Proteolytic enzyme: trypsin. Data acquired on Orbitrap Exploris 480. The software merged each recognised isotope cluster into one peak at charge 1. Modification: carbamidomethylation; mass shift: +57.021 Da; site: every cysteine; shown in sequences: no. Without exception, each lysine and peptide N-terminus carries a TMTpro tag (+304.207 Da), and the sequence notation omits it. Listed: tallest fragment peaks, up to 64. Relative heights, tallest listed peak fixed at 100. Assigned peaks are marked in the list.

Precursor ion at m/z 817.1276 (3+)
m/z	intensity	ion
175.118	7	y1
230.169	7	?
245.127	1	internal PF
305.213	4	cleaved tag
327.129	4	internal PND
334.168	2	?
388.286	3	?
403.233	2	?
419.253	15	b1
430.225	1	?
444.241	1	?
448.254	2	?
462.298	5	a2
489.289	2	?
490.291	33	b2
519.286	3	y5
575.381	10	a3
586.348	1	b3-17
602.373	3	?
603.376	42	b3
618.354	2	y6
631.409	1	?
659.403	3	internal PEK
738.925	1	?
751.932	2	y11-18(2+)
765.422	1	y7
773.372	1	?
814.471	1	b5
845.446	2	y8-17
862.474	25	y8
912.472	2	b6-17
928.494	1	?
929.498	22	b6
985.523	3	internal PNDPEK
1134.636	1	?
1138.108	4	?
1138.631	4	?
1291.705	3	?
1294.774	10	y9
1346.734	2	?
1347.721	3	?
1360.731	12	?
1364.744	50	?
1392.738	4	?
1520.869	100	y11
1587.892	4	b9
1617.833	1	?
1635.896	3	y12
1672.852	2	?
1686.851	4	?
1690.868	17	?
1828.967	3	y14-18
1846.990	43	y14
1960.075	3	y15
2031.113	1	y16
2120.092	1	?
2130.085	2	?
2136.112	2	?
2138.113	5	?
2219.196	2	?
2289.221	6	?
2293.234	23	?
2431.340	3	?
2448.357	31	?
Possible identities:
1. NAIPNDPEKPFVTSGVR [0.99]
PTMs: only the fixed ones; Formula: C97[13C]14H179N25[15N]4O32; Explained intensity: 63%